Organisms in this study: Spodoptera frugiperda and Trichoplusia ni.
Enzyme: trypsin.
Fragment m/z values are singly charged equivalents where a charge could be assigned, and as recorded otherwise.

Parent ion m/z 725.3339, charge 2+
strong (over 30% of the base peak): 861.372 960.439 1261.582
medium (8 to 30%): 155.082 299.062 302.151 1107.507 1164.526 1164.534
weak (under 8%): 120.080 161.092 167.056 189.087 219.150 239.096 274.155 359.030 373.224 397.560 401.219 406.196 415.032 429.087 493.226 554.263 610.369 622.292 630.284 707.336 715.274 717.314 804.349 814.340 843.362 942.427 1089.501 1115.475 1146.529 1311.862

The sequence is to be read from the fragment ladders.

The neutral mass of the precursor (m/z 725.3339, 2+) is 1448.653 Da.

Reading from the C-terminal end, the y series starts at water plus a proton (19.018):
y ion 406.196: +387.178 = a stretch of undetermined residues
y ion 493.226: +87.030 = S
y ion 630.284: +137.058 = H
y ion 717.314: +87.030 = S
y ion 804.349: +87.035 = S
y ion 861.372: +57.023 = G
y ion 960.439: +99.067 = V
y ion 1107.507: +147.068 = F
y ion 1164.526: +57.019 = G
y ion 1261.582: +97.056 = P
Subtract the last y ion from the whole peptide (MH+): 188.08 = possibly G + M, or S + T

Together the steps give [gap 188.08]PGFVGSSHS[gap 387.178], with each open stretch written as its mass.

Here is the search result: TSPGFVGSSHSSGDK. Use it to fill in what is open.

The gap of 188.08 is TS, calculated 188.080.
The gap of 387.178 is SGDK, calculated 387.175.
Calculated mass 1448.653 Da; observed 1448.653 Da.

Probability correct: 0.99
Matched peaks:
120.080: Imm-F
155.082: internal-PG
161.092: a2
189.087: b2
302.151: internal-PGF
401.219: internal-PGFV
406.196: y4
493.226: y5
554.263: y11^2
622.292: y13-H2O^2
630.284: y6
717.314: y7
804.349: y8
843.362: y9-H2O
861.372: y9
942.427: y10-H2O
960.439: y10
1089.501: y11-H2O
1107.507: y11
1146.529: y12-H2O
1164.526: y12
1261.582: y13